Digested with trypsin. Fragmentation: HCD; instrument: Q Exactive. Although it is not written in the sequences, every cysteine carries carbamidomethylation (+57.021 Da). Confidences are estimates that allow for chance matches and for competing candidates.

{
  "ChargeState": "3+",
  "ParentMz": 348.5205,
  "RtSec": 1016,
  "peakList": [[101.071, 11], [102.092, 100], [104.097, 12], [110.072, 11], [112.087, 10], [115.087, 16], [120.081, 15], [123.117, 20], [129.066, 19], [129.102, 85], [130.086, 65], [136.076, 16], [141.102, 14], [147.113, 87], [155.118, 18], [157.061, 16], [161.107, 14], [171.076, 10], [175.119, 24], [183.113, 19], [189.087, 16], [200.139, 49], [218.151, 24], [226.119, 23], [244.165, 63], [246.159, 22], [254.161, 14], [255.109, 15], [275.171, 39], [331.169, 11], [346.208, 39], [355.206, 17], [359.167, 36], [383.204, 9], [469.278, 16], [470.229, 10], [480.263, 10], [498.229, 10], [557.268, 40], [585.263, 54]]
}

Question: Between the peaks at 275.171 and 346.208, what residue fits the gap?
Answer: Observed 71.037, residue mass 71.037, matched to alanine (A).

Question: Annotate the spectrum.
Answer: 147.113 (y1) | 218.151 (y2) | 275.171 (y3) | 346.208 (y4) | 359.167 (b3) | 585.263 (b5) | 129.102 (y1-H2O) | 130.086 (y1-NH3) | 200.139 (y2-H2O) | 331.169 (a3) | 557.268 (a5) | 383.204 (internal RPE) | 498.229 (internal DRPE) | 112.087 (immonium R-NH3)

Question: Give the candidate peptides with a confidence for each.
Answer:
* SDRPELAGAK (high, 99%)